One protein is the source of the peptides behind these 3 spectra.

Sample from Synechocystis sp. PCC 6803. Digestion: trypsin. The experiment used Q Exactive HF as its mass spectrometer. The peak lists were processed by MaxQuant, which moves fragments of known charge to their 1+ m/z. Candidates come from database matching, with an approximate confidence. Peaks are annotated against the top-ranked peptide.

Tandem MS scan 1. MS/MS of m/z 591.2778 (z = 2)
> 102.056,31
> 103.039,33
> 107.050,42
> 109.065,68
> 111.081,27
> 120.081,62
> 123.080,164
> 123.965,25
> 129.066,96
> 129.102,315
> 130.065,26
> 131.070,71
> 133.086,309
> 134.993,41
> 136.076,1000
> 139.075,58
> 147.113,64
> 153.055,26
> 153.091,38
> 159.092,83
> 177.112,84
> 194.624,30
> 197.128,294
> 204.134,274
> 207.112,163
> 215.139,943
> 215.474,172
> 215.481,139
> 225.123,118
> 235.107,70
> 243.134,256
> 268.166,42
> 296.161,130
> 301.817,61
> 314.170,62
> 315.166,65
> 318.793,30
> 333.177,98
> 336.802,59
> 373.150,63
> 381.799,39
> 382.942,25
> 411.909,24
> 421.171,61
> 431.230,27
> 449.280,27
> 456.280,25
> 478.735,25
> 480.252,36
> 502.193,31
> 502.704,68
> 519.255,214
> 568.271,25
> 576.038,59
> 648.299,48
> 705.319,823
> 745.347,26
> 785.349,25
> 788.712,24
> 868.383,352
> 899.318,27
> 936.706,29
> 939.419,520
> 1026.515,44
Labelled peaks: 147.113 = y1 +K; 204.134 = y2 +G; 333.177 = y3 +E; 519.255 = y4 +W; 648.299 = y5 +E; 705.319 = y6 +G; 868.383 = y7 +Y; 939.419 = y8 +A; 243.134 = b2 +EI; 314.170 = b3 +A; 129.102 = y1-18; 315.166 = y3-18; 225.123 = b2-18; 296.161 = b3-18; 102.056 = a1; 215.139 = a2; 207.112 = internal-AY-28; 235.107 = internal-AY; 373.150 = internal-GEW; 421.171 = internal-AYGE; 502.193 = internal-GEWE; 136.076 = immonium Y; 159.092 = immonium W
Proposed peptide: EIAYGEWEGK
Certainty: 99%

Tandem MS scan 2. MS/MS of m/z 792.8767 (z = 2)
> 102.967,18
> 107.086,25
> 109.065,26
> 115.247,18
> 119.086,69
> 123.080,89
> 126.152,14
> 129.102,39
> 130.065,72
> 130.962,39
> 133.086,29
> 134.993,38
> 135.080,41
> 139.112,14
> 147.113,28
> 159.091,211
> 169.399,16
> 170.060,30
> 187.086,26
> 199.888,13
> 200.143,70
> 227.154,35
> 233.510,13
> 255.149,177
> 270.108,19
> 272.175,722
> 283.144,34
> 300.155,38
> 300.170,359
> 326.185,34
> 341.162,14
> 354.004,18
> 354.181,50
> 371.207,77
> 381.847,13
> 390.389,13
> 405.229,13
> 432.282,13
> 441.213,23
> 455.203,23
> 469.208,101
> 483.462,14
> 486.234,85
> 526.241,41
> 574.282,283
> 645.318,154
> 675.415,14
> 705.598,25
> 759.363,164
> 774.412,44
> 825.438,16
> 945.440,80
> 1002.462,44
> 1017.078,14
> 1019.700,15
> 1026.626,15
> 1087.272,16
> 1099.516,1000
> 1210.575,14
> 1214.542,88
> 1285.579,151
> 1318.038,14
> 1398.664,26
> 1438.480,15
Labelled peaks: 147.113 = y1 +K; 574.282 = y6; 645.318 = y7 +A; 759.363 = y8 +N; 945.440 = y9 +W; 1002.462 = y10 +G; 1099.516 = y11 +P; 1214.542 = y12 +D; 1285.579 = y13 +A; 1398.664 = y14 +L; 300.170 = b2 +WL; 371.207 = b3 +A; 486.234 = b4 +D; 129.102 = y1-18; 272.175 = a2; 270.108 = internal-DPG; 300.155 = internal-LAD; 341.162 = internal-PGW; 455.203 = internal-PGWN; 526.241 = internal-PGWNA; 159.091 = immonium W
Proposed peptide: WLADPGWNAPSGGEK
Certainty: 99%

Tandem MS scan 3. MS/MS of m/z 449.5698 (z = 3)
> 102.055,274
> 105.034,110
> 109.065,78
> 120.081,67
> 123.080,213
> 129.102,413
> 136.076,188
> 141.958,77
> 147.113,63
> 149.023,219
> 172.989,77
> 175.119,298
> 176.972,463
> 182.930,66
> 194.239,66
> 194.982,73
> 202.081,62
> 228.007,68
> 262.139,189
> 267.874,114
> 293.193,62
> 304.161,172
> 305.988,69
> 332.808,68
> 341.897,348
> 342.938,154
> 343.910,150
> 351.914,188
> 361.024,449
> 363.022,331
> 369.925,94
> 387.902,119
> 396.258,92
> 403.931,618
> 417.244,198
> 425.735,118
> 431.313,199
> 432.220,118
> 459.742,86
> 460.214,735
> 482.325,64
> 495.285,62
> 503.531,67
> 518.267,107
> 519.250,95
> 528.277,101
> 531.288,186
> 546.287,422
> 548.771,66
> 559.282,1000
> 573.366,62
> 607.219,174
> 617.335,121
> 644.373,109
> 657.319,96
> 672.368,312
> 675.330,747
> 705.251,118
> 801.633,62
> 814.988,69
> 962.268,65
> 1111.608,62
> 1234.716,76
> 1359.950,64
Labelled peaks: 175.119 = y1 +R; 304.161 = y2 +E; 417.244 = y3 +I; 546.287 = y4 +E; 675.330 = y5 +E; 460.214 = b4; 559.282 = b5 +V; 672.368 = b6 +L; 528.277 = y4-18; 657.319 = y5-18; 432.220 = a4; 531.288 = a5; 644.373 = a6; 102.055 = immonium E
Proposed peptide: RSSEVLEEIER
Certainty: 99%

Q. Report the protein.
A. phosphoglycerate mutase (2,3-diphosphoglycerate-dependent) (sll0395, Q55734).

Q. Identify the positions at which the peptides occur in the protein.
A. EIAYGEWEGK (83-92), WLADPGWNAPSGGEK (108-122), RSSEVLEEIER (129-139).

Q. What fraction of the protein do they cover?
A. Of the 212 residues in the protein, the peptides cover 36, or 17%.